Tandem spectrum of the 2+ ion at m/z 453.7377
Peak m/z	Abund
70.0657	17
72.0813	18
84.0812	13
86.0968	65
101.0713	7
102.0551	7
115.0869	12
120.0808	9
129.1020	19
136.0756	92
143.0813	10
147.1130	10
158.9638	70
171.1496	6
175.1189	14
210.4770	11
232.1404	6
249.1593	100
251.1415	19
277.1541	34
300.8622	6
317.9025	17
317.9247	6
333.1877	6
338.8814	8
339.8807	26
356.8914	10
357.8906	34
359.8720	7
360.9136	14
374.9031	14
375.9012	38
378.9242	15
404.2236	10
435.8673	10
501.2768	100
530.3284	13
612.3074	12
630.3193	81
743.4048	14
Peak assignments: 175.12 [y1] | 232.14 [y2] | 333.19 [y3] | 404.22 [y4] | 501.28 [y5] | 251.14 [y5²⁺] | 630.32 [y6] | 743.40 [y7] | 277.15 [b2] | 612.31 [y6-H2O] | 249.16 [a2] | 70.07 [immonium P] | 86.10 [immonium L/I] | 102.06 [immonium E] | 136.08 [immonium Y]
Call: YIEPATGR, 99%
Mods: none
Molecular formula: C40H63N11O13
Calculated mass: 905.4607 Da
Precursor error: +0.2 ppm
Explained intensity: 59%
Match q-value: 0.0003
Source protein: Uncharacterized protein (NVIE_028280, A0A060HVM0)
Residues: 80-87
Residues whose order the peaks leave open: none

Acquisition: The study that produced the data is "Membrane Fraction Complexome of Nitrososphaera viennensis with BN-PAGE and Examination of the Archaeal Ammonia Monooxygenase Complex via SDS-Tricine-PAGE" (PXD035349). Organism of origin: Nitrososphaera viennensis EN76. Recorded for this sample: strain: EN76; material: membrane fraction; medium: freshwater medium with ammonium chloride and pyruvate; setting: continuous bioreactor culture; extract: n-dodecyl-beta-D-maltoside solubilised membrane proteins, gel bands. The enzyme used for digestion was trypsin. The instrument was Q Exactive HF. Note that fragments of known charge are reported as if singly charged.